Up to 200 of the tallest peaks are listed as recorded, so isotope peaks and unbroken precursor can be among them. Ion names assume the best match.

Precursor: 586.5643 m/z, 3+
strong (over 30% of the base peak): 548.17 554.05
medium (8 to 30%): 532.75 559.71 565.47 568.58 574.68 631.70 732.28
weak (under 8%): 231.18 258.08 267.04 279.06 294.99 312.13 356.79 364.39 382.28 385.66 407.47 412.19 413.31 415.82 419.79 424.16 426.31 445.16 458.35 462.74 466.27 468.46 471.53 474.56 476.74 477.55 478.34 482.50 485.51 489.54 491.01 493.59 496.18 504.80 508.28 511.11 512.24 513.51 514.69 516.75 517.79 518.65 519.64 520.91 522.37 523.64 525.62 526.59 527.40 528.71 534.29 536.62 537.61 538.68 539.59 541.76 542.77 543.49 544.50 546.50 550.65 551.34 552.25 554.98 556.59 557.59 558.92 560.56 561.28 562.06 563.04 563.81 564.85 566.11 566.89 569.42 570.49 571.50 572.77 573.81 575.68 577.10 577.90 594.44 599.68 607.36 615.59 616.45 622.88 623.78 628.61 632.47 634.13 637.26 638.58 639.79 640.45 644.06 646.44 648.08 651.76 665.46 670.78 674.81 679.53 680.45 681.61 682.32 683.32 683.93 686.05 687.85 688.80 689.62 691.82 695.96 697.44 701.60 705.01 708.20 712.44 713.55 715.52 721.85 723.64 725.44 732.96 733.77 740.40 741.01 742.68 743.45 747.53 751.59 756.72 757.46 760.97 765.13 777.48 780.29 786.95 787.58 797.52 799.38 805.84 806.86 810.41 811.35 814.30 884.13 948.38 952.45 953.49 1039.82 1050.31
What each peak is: 413.31 = y3 +THR | 712.44 = y6 +PAM | 631.70 = y11++ | 688.80 = y12++ +N | 732.28 = y13++ +S | 382.28 = b3 +M(+15.99)FS | 496.18 = b4 +N | 476.74 = y9-H3PO4++ | 639.79 = y12-H3PO4++ | 683.32 = y13-H3PO4++ | 558.92 = b11-H3PO4++ | 674.81 = b13-H3PO4++ | 267.04 = a2 | 574.68 = y10-NH3++ or y10-H2O++ | 554.05 = precursor-H3PO4+++ | 713.55 = y6 isotope
Best hit: M(+15.99)FSNPDNGS(+79.97)PAMTHR (confidence 0.99)
Elemental formula: C68H105N22O27PS2
Calculated monoisotopic mass: 1756.6699 Da
Intensity explained: 37%
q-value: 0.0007
Protein's organism: Mus musculus
Order not fixed by the main ion series: M1-F2, P5-S9, P10-M12, T13-R15

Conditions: Source organism: Mus musculus. Proteins extracted from secondary neurospheres, digested, phosphopeptides enriched by HAMMOC (hydroxy acid-modified metal oxide chromatography), label-free nanoLC-MS/MS on LTQ Orbitrap, Mascot search, phosphopeptide peak areas clustered. Recorded for this sample: material: secondary neurospheres (neural stem cells). The enzyme used for digestion was trypsin. MS used: LTQ Orbitrap. Fragment masses are of low resolution, good to about 0.5 m/z.